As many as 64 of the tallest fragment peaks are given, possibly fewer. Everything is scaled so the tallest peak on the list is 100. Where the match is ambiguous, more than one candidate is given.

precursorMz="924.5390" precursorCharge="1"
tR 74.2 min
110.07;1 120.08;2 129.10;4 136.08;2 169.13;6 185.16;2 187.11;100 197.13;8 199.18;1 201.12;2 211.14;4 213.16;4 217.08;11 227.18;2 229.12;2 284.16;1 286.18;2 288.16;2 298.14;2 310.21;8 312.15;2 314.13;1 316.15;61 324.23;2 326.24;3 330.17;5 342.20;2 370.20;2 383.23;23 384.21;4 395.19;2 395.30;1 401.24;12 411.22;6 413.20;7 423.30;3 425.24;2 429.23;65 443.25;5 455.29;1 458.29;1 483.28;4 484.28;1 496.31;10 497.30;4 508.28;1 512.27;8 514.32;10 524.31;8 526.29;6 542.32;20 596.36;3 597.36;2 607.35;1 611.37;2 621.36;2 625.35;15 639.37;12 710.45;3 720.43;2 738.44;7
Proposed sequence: SEVILPVPA, fairly confident
Modifications: none
Molecular formula: C43H73N9O13
Theoretical neutral mass: 923.5328 Da
Bond coverage: 6 of 8
Organism: Homo sapiens
Precursor neutral mass: 923.532 Da
Fragment matches:
y2 187.11
b4 429.23
b3 316.15
y4 383.23
b5 542.32
a4 401.24
b6 639.37
b2 217.08
y5 496.31
a5 514.32
int(PV) 197.13
b5-H2O 524.31
int(LPV) 310.21
b7 738.44
b4-H2O 411.22
int(PV-CO) 169.13
int(LP) 211.14
int(VI) 213.16
int(VILP) 423.30
a7 710.45
int(VIL) 326.24
int(IL) 227.18
b6-H2O 621.36
a6 611.37
int(ILP) 324.23
b7-H2O 720.43
int(EV-CO) 201.12
a3 288.16
int(EV) 229.12
int(VI-CO) 185.16
y3 286.18
int(EVI) 342.20
int(EVIL) 455.29
int(IL-CO) 199.18

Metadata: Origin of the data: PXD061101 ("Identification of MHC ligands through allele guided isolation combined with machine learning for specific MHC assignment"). Sample origin: Homo sapiens. Conditions of this sample: strain: LP-1; material: cell line MHC class I immunopeptides; extract: 35% acetonitrile C18 elution. Undigested sample; no protease applied. MS instrument: Q Exactive | fragmentation: HCD.